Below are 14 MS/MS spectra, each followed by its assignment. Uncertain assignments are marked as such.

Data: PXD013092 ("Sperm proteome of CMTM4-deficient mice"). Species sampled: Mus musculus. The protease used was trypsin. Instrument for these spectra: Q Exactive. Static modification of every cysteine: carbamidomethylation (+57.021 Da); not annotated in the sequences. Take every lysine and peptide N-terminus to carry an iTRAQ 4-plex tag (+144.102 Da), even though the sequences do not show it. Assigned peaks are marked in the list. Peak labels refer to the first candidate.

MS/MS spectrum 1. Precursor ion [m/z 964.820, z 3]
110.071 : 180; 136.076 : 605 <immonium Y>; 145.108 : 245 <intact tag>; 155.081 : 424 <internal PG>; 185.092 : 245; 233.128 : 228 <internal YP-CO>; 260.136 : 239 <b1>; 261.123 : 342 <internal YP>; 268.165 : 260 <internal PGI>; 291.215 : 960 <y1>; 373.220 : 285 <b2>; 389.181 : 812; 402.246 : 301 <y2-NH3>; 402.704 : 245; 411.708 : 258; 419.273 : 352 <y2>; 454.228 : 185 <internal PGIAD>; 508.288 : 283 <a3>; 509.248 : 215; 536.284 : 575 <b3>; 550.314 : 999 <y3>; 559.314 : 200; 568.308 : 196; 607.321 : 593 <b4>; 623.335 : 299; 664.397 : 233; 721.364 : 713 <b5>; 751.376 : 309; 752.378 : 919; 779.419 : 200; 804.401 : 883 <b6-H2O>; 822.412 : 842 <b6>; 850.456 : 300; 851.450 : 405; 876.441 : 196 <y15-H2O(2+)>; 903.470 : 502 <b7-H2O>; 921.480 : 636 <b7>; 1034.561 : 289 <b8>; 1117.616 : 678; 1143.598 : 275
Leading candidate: DLYANTVLSGGTTMYPGIADRMQK selected as M+2
Est. probability: 0.45
Could also be: DLYANTVLSGGTTMYPGLADRMQK selected as M+2 (confidence 0.45)

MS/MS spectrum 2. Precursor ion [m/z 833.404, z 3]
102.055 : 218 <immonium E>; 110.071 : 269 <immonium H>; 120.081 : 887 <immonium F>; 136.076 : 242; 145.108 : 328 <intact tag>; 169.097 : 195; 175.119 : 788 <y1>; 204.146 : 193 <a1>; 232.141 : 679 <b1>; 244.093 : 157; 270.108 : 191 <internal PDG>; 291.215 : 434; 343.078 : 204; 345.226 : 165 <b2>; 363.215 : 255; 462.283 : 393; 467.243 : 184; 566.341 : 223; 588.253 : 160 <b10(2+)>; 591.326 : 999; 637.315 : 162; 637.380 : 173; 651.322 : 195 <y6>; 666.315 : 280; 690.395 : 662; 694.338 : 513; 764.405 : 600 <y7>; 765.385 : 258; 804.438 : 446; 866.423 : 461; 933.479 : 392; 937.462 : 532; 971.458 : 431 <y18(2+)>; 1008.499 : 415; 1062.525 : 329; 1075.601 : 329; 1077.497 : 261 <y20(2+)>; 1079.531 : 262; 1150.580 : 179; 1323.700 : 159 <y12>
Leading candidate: SIPDGTEHGDFLALDLGGTNFR plus a sodium ion in place of a proton (+21.982 Da), site not determined
Est. probability: 0.40
Could also be: none of these (confidence 0.60)

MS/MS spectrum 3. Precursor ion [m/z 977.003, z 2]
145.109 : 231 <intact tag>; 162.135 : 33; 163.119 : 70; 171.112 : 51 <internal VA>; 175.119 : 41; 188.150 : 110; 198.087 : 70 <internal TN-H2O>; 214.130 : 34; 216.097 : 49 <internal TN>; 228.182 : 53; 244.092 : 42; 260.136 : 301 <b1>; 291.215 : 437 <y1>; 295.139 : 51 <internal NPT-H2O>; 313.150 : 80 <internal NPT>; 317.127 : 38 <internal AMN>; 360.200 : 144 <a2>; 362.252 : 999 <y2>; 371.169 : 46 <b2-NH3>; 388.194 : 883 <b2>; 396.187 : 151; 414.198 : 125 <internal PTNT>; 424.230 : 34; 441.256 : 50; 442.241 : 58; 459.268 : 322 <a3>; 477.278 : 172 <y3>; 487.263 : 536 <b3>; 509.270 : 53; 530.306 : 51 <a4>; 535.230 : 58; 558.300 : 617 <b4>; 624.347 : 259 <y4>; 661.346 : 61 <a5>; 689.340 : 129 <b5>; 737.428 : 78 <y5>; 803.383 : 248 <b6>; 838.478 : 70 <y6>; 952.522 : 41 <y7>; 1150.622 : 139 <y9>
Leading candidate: N[Deamidated]QVAMNPTNTIFDAK
Est. probability: 0.99
Order not fixed by the main ion series: P7-T8

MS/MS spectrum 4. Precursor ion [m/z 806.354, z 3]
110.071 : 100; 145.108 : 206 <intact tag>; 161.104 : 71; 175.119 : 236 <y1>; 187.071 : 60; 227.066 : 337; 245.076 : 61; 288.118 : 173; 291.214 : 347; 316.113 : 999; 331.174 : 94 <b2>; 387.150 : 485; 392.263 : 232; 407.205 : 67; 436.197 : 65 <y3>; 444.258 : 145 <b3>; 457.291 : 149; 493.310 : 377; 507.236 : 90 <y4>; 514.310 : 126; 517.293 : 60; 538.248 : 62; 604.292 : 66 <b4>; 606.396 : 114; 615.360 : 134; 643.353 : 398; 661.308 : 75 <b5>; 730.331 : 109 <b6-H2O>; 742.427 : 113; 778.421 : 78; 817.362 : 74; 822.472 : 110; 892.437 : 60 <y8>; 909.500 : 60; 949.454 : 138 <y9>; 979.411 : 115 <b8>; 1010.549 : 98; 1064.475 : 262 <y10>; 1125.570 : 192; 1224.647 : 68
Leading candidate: EGICGSCAM[Oxidation]NIN[Deamidated]GGNTLACTR
Est. probability: 0.90
Protein's organism: Mus musculus
Order not fixed by the main ion series: E1-G2, S6-A8, M9-I11, G14-L17, C19-T20

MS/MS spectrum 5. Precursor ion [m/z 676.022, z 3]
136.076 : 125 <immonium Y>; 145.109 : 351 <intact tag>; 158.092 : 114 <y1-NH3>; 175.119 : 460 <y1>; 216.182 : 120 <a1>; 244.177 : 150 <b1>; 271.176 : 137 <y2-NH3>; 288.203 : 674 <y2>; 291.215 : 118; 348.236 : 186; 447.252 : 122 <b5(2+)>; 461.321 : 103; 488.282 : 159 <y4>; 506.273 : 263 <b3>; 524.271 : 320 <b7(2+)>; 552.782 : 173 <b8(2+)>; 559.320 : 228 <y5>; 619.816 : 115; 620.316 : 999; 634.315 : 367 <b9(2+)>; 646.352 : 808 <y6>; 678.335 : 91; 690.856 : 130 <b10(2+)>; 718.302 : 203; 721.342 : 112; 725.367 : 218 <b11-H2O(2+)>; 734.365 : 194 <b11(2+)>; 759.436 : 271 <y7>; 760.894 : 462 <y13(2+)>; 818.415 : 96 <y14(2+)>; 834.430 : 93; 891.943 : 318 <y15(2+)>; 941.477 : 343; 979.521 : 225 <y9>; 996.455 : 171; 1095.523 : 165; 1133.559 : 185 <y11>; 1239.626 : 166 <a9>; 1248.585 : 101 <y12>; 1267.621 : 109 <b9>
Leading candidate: VFDKDGN[Ammonia-loss]GYISAAELR
Est. probability: 0.75
Could also be: none of these (confidence 0.25)

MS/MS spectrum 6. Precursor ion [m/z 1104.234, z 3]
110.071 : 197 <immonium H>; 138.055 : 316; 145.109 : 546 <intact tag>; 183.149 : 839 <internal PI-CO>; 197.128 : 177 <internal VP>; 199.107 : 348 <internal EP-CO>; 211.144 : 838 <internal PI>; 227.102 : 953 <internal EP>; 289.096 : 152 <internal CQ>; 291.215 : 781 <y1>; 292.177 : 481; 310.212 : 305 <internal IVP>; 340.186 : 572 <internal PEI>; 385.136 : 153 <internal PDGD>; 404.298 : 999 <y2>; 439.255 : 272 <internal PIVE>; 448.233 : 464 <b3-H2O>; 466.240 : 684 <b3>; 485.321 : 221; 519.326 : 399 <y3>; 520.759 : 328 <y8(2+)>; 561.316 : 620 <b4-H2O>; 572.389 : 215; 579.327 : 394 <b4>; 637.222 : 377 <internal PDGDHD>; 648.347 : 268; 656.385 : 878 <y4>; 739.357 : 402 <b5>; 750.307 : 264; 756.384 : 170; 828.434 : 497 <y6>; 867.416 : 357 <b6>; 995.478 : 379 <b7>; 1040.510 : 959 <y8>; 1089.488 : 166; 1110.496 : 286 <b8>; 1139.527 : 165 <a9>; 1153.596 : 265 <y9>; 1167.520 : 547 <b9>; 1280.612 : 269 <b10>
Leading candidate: YASICQQN[Deamidated]GIVPIVEPEILPDGDHDLK selected as M+1
Est. probability: 0.90
Order not fixed by the main ion series: Y1-S3, V11-I18, P20-D21, G22-D23

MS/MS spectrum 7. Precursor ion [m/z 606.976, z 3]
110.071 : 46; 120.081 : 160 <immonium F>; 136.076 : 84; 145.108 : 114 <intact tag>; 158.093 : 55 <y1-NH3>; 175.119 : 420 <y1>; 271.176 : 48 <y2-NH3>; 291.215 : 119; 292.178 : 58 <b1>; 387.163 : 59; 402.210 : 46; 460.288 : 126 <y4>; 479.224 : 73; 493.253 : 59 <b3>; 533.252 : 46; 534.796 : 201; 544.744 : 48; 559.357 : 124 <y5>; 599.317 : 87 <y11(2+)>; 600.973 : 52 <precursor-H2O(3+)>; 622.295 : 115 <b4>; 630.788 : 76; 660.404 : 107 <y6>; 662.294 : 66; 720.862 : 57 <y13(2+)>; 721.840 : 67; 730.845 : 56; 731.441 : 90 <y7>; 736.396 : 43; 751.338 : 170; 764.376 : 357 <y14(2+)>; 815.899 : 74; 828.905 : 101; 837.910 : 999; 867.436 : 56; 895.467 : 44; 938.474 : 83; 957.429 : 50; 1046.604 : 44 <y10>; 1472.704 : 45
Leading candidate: FSNEEIAMATVTALR + a sodium ion in place of a proton (+21.982 Da) (site open)
Est. probability: 0.90

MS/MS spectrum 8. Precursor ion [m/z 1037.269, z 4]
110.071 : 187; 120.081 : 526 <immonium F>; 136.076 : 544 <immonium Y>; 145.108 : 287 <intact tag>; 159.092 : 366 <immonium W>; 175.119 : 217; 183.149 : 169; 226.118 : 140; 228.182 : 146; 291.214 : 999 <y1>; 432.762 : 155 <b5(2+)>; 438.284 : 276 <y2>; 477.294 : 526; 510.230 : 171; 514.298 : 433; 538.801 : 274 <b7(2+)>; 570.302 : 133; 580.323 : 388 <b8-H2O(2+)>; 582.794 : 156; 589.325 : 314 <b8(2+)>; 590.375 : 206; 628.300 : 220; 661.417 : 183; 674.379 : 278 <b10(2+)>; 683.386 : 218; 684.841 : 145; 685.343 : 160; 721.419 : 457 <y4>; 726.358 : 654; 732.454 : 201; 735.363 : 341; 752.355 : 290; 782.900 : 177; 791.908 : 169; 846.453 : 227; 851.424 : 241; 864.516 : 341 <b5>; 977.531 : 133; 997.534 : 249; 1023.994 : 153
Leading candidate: KIGYNPDTVAFVPISGWN[Deamidated]GDNM[Oxidation]LEPSANMPWFK selected as M+1
Est. probability: 0.35
Could also be: KIGYNPDTVAFVPISGWNGDN[Deamidated]M[Oxidation]LEPSANMPWFK selected as M+1 (confidence 0.05); KIGYNPDTVAFVPISGWNGDNMLEPSANM[Oxidation]PWFK selected as M+2 (confidence 0.05); none of these (confidence 0.55)

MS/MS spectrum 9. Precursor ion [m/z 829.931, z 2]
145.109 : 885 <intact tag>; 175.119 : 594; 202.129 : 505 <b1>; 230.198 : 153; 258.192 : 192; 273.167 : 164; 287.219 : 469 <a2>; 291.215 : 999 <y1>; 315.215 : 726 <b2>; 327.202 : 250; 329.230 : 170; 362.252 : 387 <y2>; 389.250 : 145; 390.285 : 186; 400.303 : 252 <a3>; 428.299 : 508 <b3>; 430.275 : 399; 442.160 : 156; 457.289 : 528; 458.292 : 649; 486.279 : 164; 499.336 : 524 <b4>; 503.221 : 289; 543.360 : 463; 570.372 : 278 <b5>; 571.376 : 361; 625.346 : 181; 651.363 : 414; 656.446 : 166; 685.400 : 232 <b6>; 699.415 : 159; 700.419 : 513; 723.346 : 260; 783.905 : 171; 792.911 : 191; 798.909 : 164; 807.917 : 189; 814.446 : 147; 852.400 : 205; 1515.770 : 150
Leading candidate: GILAADESTGSIAK with a calcium ion in place of two protons (+37.947 Da); the site is not settled
Est. probability: 0.90

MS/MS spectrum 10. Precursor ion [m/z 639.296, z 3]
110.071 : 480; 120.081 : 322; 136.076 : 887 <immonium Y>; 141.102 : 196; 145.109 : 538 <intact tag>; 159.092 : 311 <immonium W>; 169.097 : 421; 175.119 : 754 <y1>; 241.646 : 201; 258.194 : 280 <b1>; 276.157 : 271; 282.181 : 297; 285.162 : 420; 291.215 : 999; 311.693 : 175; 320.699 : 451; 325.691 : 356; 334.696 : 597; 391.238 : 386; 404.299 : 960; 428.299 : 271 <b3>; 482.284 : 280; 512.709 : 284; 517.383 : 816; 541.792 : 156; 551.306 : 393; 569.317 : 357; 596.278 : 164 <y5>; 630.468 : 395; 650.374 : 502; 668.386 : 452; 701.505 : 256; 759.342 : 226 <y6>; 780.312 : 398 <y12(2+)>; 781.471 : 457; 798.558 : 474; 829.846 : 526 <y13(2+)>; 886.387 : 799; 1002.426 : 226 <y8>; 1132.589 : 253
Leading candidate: LVAWYDNEYGYSNR with a sodium ion in place of a proton (+21.982 Da) (unlocalised)
Est. probability: 0.90
Protein's organism: Mus musculus

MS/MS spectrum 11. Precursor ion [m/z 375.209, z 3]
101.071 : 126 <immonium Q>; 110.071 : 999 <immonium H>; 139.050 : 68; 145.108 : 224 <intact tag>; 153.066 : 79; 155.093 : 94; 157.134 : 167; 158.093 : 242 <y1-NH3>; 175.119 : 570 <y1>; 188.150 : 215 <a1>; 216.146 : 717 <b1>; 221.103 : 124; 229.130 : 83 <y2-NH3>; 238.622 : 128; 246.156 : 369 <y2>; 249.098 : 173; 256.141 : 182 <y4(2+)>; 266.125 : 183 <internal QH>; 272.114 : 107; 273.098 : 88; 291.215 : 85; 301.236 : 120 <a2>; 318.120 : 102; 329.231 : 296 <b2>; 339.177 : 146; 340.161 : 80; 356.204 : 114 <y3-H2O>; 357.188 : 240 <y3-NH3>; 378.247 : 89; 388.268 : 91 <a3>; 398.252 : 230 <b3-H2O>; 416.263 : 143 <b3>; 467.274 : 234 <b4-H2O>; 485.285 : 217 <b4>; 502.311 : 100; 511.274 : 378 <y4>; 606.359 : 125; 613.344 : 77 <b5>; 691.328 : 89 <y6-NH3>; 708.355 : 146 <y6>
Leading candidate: ALSS[Dehydrated]QHQAR
Est. probability: 0.90
Protein's organism: Mus musculus
Order not fixed by the main ion series: H6-Q7

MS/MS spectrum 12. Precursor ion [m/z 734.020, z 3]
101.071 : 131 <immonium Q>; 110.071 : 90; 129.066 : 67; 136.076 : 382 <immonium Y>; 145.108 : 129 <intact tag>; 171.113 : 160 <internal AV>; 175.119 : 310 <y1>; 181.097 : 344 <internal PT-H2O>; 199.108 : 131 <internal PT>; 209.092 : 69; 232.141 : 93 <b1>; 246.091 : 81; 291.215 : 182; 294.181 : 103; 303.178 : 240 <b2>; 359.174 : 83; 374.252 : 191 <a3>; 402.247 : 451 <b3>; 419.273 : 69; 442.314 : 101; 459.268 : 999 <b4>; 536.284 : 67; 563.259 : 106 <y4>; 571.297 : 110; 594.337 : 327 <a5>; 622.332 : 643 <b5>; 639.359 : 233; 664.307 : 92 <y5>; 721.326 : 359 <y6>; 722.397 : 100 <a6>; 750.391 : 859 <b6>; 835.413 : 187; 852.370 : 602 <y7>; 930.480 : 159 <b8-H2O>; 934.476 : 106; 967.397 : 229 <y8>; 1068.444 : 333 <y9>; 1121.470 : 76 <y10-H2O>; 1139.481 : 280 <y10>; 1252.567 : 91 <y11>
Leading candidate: SAVGYQPTLATDMGTMQER
Est. probability: 0.99
Protein's organism: Mus musculus
Order not fixed by the main ion series: P7-T8, M16-E18

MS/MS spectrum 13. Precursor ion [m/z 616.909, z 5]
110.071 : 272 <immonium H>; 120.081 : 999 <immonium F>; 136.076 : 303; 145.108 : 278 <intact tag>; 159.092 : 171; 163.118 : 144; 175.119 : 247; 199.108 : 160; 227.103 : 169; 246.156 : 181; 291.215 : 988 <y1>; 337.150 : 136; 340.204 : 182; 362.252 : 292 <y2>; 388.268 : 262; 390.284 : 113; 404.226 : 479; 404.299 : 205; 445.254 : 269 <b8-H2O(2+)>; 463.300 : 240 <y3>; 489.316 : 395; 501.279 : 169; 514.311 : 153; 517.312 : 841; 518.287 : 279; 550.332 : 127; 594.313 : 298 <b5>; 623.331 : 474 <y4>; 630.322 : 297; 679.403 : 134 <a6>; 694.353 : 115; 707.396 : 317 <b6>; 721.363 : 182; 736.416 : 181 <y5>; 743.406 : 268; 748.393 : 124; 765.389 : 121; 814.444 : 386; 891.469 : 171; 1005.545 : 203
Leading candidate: HTGPGILSMANAGPNTN[Deamidated]GSQFFICTAK
Est. probability: 0.55
Could also be: HTGPGILSMAN[Deamidated]AGPNTNGSQFFICTAK (confidence 0.15); HTGPGILSMANAGPN[Deamidated]TNGSQFFICTAK (confidence 0.10); none of these (confidence 0.20)
Protein's organism: Mus musculus

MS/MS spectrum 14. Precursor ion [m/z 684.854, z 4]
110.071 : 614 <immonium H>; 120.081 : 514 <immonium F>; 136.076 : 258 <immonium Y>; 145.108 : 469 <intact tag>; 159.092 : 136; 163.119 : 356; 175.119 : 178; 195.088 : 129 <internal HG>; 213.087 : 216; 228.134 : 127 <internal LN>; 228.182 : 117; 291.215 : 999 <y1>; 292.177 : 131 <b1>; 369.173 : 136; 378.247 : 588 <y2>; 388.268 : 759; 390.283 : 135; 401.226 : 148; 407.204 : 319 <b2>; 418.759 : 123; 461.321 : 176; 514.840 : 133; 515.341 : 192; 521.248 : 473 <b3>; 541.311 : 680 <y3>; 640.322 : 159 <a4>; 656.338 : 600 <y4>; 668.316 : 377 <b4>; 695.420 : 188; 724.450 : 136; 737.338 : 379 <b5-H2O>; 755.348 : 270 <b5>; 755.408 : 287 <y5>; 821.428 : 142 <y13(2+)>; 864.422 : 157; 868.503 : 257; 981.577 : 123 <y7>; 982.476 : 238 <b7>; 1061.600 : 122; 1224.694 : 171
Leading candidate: FN[Deamidated]NFSLNLNTNHGHILVDYSK
Est. probability: 0.90
Could also be: FNN[Deamidated]FSLNLNTNHGHILVDYSK (confidence 0.05)
Order not fixed by the main ion series: L6-N7, N9-H14